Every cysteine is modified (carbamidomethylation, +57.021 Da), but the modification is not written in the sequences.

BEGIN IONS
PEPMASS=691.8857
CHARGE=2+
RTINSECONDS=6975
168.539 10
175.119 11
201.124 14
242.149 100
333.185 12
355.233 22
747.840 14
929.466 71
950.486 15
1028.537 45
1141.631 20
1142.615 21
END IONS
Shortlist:
1. LQLVGAPELEGTR | highly likely
PTMs: none
Molecular formula: C60H103N17O20
Calculated monoisotopic mass: 1381.7565 Da
Intensity explained: 79%
Bond coverage: 5 of 12
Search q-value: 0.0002
Residues whose order the peaks leave open: L1-Q2, G5-E10, G11-T12
Marked peaks:
ion	m/z
b2	242.149
y9	929.466
y10	1028.537
b3	355.233
y11	1141.631
y3	333.185
y1	175.119

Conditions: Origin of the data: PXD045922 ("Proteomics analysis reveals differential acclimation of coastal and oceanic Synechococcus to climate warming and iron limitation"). Sample conditions: organism: Synechococcus sp; material: cells; medium: Aquil synthetic seawater. Protease for the digest: trypsin. Data were collected on Q Exactive.